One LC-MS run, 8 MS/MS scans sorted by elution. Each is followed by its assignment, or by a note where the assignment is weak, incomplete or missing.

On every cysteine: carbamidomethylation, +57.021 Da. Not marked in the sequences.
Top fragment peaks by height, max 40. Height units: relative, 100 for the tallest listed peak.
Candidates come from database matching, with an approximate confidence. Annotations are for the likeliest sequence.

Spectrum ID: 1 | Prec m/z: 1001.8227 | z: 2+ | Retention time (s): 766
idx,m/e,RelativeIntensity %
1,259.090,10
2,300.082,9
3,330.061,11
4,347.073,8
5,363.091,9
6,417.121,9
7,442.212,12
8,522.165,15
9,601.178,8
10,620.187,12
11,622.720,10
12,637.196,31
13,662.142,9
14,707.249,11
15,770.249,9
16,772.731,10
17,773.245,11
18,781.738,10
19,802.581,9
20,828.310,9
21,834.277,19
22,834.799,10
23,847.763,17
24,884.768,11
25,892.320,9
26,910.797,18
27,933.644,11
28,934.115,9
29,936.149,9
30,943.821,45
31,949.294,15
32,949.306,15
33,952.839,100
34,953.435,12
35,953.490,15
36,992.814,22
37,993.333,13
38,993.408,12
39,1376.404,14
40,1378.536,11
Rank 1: unidentified

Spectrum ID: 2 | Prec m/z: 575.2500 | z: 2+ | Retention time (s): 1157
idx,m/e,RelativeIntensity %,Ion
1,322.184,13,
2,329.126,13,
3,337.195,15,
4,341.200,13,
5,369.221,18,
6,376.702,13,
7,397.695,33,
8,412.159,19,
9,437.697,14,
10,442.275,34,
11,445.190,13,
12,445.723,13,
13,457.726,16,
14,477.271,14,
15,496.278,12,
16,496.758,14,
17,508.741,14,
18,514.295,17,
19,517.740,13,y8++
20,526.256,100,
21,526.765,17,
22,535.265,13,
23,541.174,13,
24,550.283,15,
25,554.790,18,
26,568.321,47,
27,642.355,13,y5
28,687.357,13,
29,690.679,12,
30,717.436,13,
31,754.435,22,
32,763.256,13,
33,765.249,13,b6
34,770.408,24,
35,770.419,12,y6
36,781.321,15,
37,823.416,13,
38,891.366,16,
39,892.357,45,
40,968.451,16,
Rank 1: DPS[Phospho]QQELPR
Certainty: 80%
Alternative assignments: none of these (20%)

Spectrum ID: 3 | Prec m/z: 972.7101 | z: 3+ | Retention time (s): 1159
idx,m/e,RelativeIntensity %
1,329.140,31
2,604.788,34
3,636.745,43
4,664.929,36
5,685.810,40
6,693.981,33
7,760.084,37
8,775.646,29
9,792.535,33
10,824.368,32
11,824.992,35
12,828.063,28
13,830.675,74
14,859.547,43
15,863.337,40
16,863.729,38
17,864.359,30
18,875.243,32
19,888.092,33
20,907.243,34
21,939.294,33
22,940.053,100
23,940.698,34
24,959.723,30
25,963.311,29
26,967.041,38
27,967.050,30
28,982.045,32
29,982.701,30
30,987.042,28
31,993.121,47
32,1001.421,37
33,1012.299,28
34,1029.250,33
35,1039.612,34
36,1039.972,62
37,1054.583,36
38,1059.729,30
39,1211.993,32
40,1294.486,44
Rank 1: not identified

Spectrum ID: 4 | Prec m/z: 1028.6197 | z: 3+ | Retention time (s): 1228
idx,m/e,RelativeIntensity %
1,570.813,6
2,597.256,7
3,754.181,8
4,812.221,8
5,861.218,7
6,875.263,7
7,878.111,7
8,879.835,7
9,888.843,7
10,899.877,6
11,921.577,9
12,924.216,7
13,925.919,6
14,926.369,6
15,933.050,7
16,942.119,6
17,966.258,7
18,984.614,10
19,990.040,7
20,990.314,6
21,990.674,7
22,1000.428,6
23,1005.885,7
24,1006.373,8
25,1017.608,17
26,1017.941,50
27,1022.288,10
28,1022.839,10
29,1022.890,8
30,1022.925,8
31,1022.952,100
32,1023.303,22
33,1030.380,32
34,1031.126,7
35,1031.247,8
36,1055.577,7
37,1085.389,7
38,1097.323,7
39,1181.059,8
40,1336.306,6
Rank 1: no peptide assigned

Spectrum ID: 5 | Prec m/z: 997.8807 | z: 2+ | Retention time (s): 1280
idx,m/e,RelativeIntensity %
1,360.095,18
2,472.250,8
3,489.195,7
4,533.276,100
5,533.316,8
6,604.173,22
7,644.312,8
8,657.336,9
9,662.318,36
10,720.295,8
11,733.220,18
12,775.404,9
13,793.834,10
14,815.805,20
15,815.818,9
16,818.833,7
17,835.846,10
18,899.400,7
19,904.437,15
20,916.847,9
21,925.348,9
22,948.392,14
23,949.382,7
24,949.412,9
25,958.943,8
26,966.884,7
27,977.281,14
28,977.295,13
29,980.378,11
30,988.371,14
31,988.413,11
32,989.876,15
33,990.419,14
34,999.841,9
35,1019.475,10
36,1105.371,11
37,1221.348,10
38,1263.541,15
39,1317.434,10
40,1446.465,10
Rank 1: unknown

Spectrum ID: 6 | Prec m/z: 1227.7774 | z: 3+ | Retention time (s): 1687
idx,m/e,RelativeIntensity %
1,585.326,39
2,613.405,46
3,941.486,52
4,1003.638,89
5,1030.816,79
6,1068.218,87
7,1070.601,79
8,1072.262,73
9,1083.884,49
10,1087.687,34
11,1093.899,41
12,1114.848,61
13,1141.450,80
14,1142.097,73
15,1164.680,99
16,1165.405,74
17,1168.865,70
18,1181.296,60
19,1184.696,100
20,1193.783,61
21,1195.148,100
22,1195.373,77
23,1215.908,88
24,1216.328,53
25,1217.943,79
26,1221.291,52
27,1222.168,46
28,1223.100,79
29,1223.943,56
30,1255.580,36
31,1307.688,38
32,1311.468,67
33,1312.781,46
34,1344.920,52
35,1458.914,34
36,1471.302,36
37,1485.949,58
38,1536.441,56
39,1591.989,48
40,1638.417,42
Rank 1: no confident match

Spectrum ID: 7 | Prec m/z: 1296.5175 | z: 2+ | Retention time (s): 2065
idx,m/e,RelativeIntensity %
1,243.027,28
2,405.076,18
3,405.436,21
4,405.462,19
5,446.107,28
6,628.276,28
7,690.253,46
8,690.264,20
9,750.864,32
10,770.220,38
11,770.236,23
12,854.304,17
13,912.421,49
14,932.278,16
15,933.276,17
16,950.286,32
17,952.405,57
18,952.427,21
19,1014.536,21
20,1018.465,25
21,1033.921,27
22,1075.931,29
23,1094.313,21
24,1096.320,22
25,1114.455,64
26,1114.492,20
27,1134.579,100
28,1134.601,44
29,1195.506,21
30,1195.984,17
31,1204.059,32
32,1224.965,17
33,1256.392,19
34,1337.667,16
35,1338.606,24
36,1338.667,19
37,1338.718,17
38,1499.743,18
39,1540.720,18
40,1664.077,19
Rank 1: no peptide assigned

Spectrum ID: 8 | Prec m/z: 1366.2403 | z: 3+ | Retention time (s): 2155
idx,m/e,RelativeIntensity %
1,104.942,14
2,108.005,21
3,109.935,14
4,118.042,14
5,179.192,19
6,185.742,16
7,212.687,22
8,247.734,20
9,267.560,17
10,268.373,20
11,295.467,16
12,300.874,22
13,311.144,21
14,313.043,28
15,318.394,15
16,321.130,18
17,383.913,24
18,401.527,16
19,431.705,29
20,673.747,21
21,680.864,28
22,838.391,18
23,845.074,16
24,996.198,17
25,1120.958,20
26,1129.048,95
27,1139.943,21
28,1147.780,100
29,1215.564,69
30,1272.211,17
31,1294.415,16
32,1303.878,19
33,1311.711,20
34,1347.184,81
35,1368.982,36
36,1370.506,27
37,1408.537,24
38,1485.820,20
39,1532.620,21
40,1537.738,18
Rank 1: none found

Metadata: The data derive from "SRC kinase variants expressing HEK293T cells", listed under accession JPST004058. Source species: Homo sapiens. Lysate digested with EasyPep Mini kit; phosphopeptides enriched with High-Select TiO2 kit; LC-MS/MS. The sample: strain: HEK293T; material: cell lysate; extract: TiO2 phosphopeptide enrichment. Protease: trypsin.